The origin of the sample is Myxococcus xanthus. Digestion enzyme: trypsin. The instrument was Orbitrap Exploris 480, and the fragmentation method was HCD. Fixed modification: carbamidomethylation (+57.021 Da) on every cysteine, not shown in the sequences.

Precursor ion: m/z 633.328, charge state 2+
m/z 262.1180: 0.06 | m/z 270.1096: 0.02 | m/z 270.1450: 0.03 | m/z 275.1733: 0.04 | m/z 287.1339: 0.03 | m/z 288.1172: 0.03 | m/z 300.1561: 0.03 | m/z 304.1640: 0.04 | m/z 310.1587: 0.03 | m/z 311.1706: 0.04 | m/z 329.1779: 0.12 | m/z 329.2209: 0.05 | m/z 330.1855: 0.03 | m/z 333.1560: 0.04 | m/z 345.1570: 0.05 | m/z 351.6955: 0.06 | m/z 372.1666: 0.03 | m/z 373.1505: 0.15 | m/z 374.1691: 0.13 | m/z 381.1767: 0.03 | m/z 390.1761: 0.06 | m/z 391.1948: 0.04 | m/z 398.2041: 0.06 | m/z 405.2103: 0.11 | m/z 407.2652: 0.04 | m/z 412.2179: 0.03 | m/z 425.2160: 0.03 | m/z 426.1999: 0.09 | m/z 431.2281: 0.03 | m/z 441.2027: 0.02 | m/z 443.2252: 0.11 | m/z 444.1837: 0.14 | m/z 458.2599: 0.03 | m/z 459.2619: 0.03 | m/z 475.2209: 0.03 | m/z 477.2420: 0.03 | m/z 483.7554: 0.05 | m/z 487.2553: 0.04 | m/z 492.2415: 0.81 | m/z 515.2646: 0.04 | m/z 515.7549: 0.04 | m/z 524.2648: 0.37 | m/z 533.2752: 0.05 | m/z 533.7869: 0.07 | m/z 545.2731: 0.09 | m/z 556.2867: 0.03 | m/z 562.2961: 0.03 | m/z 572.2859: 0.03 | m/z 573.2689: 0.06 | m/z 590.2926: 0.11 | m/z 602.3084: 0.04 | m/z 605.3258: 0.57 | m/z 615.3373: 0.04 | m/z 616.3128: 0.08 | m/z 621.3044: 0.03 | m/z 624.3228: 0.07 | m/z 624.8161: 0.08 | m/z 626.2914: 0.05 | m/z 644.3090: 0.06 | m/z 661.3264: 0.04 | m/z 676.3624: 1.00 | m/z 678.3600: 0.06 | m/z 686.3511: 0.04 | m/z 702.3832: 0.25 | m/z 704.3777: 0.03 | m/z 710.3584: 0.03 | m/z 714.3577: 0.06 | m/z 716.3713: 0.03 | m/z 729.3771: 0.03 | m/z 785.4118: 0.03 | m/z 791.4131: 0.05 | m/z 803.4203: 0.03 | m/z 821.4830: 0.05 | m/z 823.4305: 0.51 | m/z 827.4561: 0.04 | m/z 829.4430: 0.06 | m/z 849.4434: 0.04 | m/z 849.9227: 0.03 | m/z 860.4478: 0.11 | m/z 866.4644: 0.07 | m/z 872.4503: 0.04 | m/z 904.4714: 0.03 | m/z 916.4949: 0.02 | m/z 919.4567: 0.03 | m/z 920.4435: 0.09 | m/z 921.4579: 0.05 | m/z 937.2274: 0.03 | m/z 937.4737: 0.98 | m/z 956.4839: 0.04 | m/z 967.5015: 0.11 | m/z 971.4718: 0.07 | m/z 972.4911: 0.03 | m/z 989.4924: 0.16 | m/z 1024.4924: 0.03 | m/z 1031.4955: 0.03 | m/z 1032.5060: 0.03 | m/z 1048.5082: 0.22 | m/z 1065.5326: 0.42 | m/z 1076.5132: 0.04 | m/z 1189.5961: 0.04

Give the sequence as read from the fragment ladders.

The precursor ion (m/z 633.328, charge 2+) has a neutral mass of 1264.641 Da.

The y series goes from the C-terminus, and its starting value is water plus a proton (19.018):
y2 304.1640: +285.1462 = a gap that fits E + R, or V + W (order open)
y3 405.2103: +101.0463 = T
y4 492.2415: +87.0312 = S
y5 605.3258: +113.0843 = L/I
y6 676.3624: +71.0366 = A
y7 823.4305: +147.0681 = F
y8 937.4737: +114.0432 = N
y9 1065.5326: +128.0589 = Q
What is left from the last y ion to MH+: 200.12 = a gap that fits L/I + S, or T + V (order open)

b ions in order from the N-terminus, measured from a proton (1.007):
b? 329.1779: +328.1706 = residues left unassigned
b? 443.2252: +114.0473 = N
b? 590.2926: +147.0674 = F
b? 661.3264: +71.0338 = A

These singly charged ions give only part of the sequence: [200.12]QNFALST[285.1462]. Mass does not tell L from I, so L stands for either.

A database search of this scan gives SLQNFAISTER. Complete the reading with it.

200.12 Da is SL, whose residues add up to 200.116.
285.1462 Da is ER, whose residues add up to 285.144.
Total: 1264.641 Da calculated, 1264.641 Da from the precursor.

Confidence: confident, 99%
What each peak is: 676.3624: y6; 937.4737: y8; 492.2415: y4; 605.3258: y5; 823.4305: y7; 1065.5326: y9; 524.2648: y9-H2O 2+; 1048.5082: y9-NH3; 329.1779: b3; 590.2926: b5; 443.2252: b4; 405.2103: y3; 426.1999: b4-NH3; 920.4435: y8-NH3; 624.8161: prec-NH3 2+; 624.3228: prec-H2O 2+; 644.3090: b6-NH3; 573.2689: b5-NH3; 390.1761: int. QNF; 262.1180: int. NF; 533.2752: y9 2+; 661.3264: b6; 304.1640: y2; 333.1560: int. NFA; 311.1706: b3-H2O; 287.1339: y2-NH3; 562.2961: a5; 572.2859: b5-H2O; 412.2179: y7 2+; 919.4567: y8-H2O; 425.2160: b4-H2O